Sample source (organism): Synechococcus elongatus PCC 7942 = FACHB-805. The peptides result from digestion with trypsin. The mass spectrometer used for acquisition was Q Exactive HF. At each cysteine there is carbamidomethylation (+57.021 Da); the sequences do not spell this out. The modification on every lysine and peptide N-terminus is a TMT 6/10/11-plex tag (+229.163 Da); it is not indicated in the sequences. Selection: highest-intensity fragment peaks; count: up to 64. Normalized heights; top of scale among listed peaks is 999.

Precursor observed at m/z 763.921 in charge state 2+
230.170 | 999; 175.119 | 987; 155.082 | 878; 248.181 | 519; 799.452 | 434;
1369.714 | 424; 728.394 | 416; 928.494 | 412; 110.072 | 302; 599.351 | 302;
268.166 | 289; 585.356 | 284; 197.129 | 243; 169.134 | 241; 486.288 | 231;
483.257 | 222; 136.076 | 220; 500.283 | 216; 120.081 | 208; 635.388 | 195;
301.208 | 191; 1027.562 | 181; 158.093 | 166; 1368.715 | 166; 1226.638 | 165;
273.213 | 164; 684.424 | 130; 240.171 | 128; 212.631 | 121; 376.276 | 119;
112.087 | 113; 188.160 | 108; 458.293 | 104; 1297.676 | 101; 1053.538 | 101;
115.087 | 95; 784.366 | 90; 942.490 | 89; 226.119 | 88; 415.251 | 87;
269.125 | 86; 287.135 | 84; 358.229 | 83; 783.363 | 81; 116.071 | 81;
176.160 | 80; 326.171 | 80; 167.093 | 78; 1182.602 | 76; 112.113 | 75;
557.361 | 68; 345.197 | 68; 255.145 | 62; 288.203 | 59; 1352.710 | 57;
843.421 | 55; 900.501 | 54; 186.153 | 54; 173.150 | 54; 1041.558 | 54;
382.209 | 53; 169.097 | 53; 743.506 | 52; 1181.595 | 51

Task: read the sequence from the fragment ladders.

At charge 2+, a precursor m/z of 763.921 gives a neutral mass of 1525.827 Da.

Start at 19.018 (water plus a proton) and follow the y series from the C-terminus:
y1 175.119: +156.101 = R
y 500.283: +325.164 = residues left unassigned
y 599.351: +99.068 = V
y 728.394: +129.043 = E
y 843.421: +115.027 = D
y 942.490: +99.069 = V
y 1041.558: +99.068 = V
y 1226.638: +185.080 = possibly A + N, or G + Q (order not shown)
Remaining mass between the last y ion and MH+: 300.20 = A with the terminal +229.16

b ions: N-terminus first, starting mass one proton (1.007):
b1 301.208: +300.201 = A with the terminal +229.16
b2 358.229: +57.021 = G
b3 415.251: +57.022 = G
b4 486.288: +71.037 = A
b5 585.356: +99.068 = V
b6 684.424: +99.068 = V
b7 799.452: +115.028 = D
b8 928.494: +129.042 = E
b9 1027.562: +99.068 = V

Together the steps give AGGAVVDEV[325.164 Da]R, with each open stretch written as its mass.

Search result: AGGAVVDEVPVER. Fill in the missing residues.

PVE weighs 325.164, for the gap of 325.164.
The peptide's calculated mass is 1525.830 Da.

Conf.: 99%
Fragment matches: {"imm. R-NH3": 112.087, "y1-NH3": 158.093, "int(VP-CO)": 169.134, "y1": 175.119, "int(VP)": 197.129, "tag ion": 230.170, "a1": 273.213, "y2-NH3": 287.135, "b1": 301.208, "int(EVP)": 326.171, "b2": 358.229, "b3": 415.251, "a4": 458.293, "y4-NH3": 483.257, "b4": 486.288, "y4": 500.283, "a5": 557.361, "b5": 585.356, "y5": 599.351, "b6": 684.424, "y6": 728.394, "b7": 799.452, "y7": 843.421, "a8": 900.501, "b8": 928.494, "y8": 942.490, "b9": 1027.562, "y9": 1041.558, "y12": 1226.638}